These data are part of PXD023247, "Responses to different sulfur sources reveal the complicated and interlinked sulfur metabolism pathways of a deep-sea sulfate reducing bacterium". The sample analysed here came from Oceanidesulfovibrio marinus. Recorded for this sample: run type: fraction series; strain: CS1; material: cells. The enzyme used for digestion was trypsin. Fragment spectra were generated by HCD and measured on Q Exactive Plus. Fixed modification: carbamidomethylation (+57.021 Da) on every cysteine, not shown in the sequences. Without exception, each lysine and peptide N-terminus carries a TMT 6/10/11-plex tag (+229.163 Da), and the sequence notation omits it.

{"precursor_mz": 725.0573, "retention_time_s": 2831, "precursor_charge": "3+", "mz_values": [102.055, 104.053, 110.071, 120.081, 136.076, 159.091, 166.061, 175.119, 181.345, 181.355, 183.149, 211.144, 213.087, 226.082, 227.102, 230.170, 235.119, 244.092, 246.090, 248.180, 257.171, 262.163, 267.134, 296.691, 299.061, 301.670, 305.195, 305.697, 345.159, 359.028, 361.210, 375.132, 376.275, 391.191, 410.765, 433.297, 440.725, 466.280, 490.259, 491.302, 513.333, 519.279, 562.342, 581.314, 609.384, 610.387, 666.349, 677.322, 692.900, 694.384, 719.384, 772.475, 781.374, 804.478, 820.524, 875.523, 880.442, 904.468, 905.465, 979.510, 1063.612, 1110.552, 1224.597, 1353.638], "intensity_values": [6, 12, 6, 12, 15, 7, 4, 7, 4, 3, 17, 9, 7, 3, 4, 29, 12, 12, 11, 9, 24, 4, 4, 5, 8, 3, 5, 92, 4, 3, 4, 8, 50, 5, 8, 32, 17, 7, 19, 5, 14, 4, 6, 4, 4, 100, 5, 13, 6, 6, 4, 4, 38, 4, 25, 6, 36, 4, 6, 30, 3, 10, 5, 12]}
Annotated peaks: [(102.06, "E immonium"), (104.05, "M immonium"), (110.07, "H immonium"), (120.08, "F immonium"), (183.15, "int PI-28"), (211.14, "int PI"), (226.08, "int NE-18"), (227.10, "int EP"), (230.17, "whole tag"), (235.12, "int PH"), (244.09, "int NE"), (246.09, "int MN"), (257.17, "y2(2+)"), (305.70, "y3(2+)"), (345.16, "int VMN"), (361.21, "b1"), (375.13, "int MNE"), (376.28, "y1"), (410.77, "y5(2+)"), (466.28, "y6-18(2+)"), (513.33, "y2"), (519.28, "b3"), (610.39, "y3"), (666.35, "b4"), (719.38, "p-17(3+)"), (781.37, "b5"), (820.52, "y5"), (880.44, "b6"), (979.51, "b7"), (1063.61, "y7"), (1110.55, "b8"), (1224.60, "b9"), (1353.64, "b10")]
Candidates, best first: {"MSAFDVVMNEPIPHK": "99%"}
Mods: only the fixed ones; Formula: C92[13C]8H159N21[15N]2O26S2; Calculated mass: 2172.1477 Da; Precursor error: +1.1 ppm; Matched intensity: 73%; From protein: Phosphoribosylaminoimidazole-succinocarboxamide synthase (purC, A0ABX6NNK1); Location: 39-53